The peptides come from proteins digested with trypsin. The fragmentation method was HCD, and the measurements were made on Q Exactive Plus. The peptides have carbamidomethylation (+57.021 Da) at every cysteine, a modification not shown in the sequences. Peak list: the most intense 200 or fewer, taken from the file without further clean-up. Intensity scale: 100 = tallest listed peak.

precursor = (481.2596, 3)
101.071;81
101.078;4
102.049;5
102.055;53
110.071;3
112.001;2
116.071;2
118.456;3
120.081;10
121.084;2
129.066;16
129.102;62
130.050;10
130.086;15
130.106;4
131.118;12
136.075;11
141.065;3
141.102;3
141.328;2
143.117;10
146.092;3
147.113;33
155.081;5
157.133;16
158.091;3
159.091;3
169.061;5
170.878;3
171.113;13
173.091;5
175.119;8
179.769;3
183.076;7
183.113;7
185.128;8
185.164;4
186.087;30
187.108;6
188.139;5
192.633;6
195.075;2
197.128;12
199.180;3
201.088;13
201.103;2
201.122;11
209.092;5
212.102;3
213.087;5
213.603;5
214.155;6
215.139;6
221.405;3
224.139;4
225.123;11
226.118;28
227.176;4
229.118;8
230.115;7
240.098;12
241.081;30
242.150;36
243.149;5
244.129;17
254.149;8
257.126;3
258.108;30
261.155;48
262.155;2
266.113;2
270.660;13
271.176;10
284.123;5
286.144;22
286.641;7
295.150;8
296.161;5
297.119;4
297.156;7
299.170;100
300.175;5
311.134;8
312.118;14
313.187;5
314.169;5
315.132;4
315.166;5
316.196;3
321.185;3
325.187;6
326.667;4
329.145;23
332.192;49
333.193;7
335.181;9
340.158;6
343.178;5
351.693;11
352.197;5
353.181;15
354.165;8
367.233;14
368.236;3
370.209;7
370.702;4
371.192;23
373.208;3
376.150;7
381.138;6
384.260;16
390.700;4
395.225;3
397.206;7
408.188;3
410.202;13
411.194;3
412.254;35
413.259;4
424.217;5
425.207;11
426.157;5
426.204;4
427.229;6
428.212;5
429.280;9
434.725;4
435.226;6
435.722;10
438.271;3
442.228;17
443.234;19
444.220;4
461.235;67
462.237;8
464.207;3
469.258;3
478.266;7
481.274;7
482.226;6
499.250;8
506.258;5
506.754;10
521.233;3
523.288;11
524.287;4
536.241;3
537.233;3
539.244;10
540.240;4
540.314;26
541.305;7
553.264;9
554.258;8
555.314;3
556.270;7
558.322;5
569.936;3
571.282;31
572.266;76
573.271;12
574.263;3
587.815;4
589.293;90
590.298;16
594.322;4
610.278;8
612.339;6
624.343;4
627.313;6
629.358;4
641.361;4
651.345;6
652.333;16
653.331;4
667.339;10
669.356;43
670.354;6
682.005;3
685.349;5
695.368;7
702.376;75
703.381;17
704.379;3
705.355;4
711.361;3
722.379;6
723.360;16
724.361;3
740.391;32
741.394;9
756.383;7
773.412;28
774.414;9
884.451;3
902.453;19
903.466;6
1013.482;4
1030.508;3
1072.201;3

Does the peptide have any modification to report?
No modification to report.

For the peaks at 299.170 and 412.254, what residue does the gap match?
The spacing comes out at 113.084. That corresponds to leucine or isoleucine (L/I), residue mass 113.084.

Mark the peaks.
y_1 at 147.113; y_2 at 261.155; y_3 at 332.192; y_4 at 461.235; y_5 at 589.293; y_5++ at 295.150; y_6 at 702.376; y_6++ at 351.693; y_7 at 773.412; y_8 at 902.453; y_9 at 1030.508; b_2 at 171.113; b_3 at 299.170; b_4 at 412.254; b_5 at 540.314; b_6 at 669.356; b_7 at 740.391; y_1-H2O at 129.102; y_1-NH3 at 130.086; y_2-NH3 at 244.129; y_3-NH3 at 315.166; y_5-H2O at 571.282; y_5-NH3 at 572.266; y_5-H2O++ at 286.144; y_6-NH3 at 685.349; y_6-NH3++ at 343.178; y_7-NH3 at 756.383; y_8-H2O at 884.451; y_9-NH3 at 1013.482; y_9-H2O++ at 506.754; b_4-NH3 at 395.225; b_5-NH3 at 523.288; b_6-H2O at 651.345; b_6-NH3 at 652.333; b_7-H2O at 722.379; b_7-NH3 at 723.360; a_2 at 143.117; a_3 at 271.176; a_4 at 384.260; a_6 at 641.361; int AL-CO at 157.133; int GQ-CO at 158.091; int EA-CO at 173.091; int EA-H2O at 183.076; int AL at 185.128; int GQ at 186.087; int EA at 201.088; int QL-CO at 214.155; int QE-CO at 230.115; int QE-H2O at 240.098; int QL at 242.150; int QE at 258.108; int EAL-H2O at 296.161; int EAN-H2O at 297.119; int QEA-H2O at 311.134; int ALQ at 313.187; int EAL at 314.169; int EAN at 315.132; int QEA at 329.145; int LQE-H2O at 353.181; int QLQ at 370.209; int LQE at 371.192; int GQLQ at 427.229; int LQEA at 442.228; int QLQE at 499.250; Q immonium at 101.071; E immonium at 102.055; y_1-H2O isotope at 130.106; b_3 isotope at 300.175; y_3 isotope at 333.193; y_6++ isotope at 352.197; b_4 isotope at 413.259; y_4 isotope at 462.237; b_5-NH3 isotope at 524.287; y_5-NH3 isotope at 573.271; y_5 isotope at 590.298; b_6-NH3 isotope at 653.331; b_6 isotope at 670.354; y_6 isotope at 703.381; y_6 2nd isotope at 704.379; b_7-NH3 isotope at 724.361; b_7 isotope at 741.394; y_7 isotope at 774.414

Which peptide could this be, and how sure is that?
LGQLQEALQEANK
Assignment confidence: 0.99

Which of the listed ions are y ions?
y1, y2, y3, y4, y5, y6, y7, y8 and y9.

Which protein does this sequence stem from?
Metallo-beta-lactamase domain-containing protein (AXG93_3960s1260, A0A176VJW4), residues 54 to 66.